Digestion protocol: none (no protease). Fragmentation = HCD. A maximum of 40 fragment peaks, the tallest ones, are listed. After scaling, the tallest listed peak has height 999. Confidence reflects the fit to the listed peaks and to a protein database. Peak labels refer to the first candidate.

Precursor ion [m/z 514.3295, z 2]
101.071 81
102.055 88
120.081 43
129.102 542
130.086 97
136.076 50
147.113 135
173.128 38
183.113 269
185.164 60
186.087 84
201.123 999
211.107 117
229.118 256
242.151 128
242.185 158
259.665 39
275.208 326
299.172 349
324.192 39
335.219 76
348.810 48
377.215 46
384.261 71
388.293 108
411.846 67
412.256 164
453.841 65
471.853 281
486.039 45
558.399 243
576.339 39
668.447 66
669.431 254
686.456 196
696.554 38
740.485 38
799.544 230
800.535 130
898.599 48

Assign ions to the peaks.
m/z 101.071: Imm-Q
m/z 102.055: a1
m/z 129.102: y1-H2O
m/z 130.086: y1-NH3
m/z 147.113: y1
m/z 186.087: QG internal
m/z 201.123: a2
m/z 211.107: b2-H2O
m/z 229.118: b2
m/z 242.151: IQ internal
m/z 242.185: LK internal
m/z 275.208: y2
m/z 299.172: IQG internal
m/z 324.192: b3-H2O
m/z 335.219: y6-NH3²⁺
m/z 388.293: y3
m/z 412.256: IQGL internal
m/z 558.399: y5
m/z 669.431: y6-NH3
m/z 686.456: y6
m/z 799.544: y7
m/z 898.599: y8

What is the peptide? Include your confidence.
1. EVIQGLLKK, probability 99%

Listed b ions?
b2.